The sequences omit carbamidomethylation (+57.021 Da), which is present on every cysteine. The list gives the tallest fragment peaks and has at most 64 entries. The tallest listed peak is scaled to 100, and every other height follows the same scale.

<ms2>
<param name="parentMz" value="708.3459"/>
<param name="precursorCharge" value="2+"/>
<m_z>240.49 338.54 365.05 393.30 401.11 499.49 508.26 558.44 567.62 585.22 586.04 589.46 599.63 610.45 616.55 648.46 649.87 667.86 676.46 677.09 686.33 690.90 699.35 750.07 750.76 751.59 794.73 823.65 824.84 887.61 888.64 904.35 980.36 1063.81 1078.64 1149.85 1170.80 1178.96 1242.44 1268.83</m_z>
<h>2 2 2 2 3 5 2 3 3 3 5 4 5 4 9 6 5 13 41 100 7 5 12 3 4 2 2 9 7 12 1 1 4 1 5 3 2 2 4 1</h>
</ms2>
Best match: LASEKHQHM[Oxidation]YR 90%
Molecular formula: C60H94N20O18S
Error: -0.2 ppm
Backbone bonds with an ion: 3 of 10
Species: Homo sapiens
Neutral mass: 1414.677 Da
What each peak is: precursor-H2O²⁺ = 699.35; y6 = 887.61; y9²⁺ = 616.55; b6-H2O = 648.46; b9 = 1078.64; y2 = 338.54; y6+i = 888.64

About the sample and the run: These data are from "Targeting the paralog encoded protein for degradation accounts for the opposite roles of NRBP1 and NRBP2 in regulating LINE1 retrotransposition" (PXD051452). The biological source of the sample is Homo sapiens. Digest: trypsin. Fragment masses are of low resolution, good to about 0.5 m/z.